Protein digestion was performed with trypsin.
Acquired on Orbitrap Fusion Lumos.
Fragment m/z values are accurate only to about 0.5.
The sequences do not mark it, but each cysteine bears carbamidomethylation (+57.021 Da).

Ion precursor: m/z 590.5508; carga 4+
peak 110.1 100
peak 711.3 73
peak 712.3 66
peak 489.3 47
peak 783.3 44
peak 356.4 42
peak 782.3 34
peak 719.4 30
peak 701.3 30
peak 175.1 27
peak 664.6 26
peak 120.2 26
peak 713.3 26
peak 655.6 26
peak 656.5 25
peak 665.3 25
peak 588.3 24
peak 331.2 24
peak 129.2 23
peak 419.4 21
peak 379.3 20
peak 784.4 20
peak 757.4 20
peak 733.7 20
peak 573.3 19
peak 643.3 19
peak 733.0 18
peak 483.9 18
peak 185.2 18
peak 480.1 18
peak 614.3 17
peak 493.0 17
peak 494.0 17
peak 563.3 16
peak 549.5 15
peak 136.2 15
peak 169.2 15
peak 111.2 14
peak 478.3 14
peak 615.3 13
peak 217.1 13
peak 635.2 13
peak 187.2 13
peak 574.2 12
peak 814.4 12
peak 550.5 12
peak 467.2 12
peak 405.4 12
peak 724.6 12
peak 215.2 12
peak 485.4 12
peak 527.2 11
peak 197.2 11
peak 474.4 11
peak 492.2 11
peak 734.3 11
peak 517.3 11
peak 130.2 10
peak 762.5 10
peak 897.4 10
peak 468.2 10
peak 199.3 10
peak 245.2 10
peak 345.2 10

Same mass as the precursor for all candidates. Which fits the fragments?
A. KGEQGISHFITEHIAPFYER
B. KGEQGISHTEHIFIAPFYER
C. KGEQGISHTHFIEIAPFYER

Choice A, KGEQGISHFITEHIAPFYER. Matching the b and y ions to the spectrum gives 14 for A, 11 for B and 12 for C.

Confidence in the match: confident
Peak annotations: imm. H 110.1, imm. F 120.2, imm. Y 136.2, y1 175.1, y5++ 356.4, b8++ 419.4, y3 467.2, b13+++ 489.3, b10++ 549.5, y4 614.3, b12++ 664.6, y5 711.3, b13++ 733.0, y6 782.3